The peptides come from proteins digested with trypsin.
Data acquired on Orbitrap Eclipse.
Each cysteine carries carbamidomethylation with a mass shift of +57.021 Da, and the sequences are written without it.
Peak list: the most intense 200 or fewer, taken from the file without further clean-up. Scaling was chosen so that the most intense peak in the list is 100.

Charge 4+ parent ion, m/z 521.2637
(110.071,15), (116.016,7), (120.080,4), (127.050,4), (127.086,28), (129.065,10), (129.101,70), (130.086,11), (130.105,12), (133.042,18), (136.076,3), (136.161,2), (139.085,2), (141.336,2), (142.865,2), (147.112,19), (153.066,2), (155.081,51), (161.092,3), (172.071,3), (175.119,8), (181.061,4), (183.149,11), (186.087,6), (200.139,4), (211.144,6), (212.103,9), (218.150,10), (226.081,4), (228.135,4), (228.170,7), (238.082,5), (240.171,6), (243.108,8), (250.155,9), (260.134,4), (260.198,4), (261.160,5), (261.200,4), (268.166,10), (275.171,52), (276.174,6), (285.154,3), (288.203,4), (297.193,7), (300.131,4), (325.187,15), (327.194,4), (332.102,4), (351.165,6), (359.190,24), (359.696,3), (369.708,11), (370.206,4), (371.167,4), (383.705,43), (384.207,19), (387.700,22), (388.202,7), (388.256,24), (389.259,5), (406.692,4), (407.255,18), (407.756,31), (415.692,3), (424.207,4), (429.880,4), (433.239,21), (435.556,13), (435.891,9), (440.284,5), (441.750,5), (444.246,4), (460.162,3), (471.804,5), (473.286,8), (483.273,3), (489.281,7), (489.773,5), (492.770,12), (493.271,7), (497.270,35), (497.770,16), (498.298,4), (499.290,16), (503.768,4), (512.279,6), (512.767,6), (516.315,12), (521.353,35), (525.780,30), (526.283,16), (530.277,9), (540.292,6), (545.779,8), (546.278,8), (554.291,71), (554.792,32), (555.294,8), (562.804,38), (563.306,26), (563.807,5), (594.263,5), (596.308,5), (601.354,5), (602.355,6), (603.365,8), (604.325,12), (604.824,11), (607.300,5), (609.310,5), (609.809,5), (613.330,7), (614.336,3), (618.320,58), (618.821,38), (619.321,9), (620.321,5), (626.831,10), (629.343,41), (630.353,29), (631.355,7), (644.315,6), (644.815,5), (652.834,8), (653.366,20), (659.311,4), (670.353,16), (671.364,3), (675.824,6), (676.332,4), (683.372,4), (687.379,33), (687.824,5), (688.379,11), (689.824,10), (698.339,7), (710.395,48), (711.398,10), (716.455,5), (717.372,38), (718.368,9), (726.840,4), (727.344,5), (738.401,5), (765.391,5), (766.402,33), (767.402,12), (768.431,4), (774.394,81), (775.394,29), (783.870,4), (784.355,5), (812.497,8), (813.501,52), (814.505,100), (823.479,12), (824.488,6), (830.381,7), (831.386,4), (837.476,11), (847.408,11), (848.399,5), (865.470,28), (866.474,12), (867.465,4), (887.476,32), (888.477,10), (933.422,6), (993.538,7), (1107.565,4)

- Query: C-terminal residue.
  Lysine, i.e. K.

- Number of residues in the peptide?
  A total of 19 residues.

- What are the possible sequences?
  1. MREIVHVQGGQCGNQIGAK (very high, 99%)

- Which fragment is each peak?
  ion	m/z
immonium H	110.071
y1-H2O	129.101
y1-NH3	130.086
y1-H2O iso1	130.105
immonium C(cam)	133.042
y1	147.112
y2-H2O	200.139
y2	218.150
int QGG	243.108
y3	275.171
y3 iso1	276.174
int VQG	285.154
int GNQ	300.131
int CGN	332.102
int QIGA	370.206
int QGGQ	371.167
b6++	383.705
b6++ iso1	384.207
y4	388.256
y4 iso1	389.259
y8-NH3++	415.692
y8++	424.207
b7++	433.239
int QCGN	460.162
b8++	497.270
b8++ iso1	497.770
y5-NH3	499.290
y5	516.315
b9++	525.780
b9++ iso1	526.283
b4	530.277
b10-NH3++	545.779
b10-NH3++ iso1	546.278
b10++	554.291
b10++ iso1	554.792
b10++ iso2	555.294
a5	601.354
b11-H2O++	609.310
b11-H2O++ iso1	609.809
y6-NH3	613.330
y6-NH3 iso1	614.336
b11++	618.320
b11++ iso1	618.821
b11++ iso2	619.321
b5	629.343
y7-NH3	670.353
y7	687.379
y7 iso1	688.379
b12-NH3++	689.824
b12++	698.339
b13++	726.840
y14++	727.344
b6	766.402
b6 iso1	767.402
b14++	783.870
y8-NH3	830.381
y8-NH3 iso1	831.386
a7	837.476
y8	847.408
b7	865.470
b7 iso1	866.474
b8	993.538
b10	1107.565
Likely interfering peptide: GPLGPM(ox)GQIR/2 at m/z 521.28, with b2 155.081, y1 175.119, b3 268.166, y2 288.203, b4 325.187, y4 473.286, y5 620.321, y6 717.372, y7 774.394, y8 887.476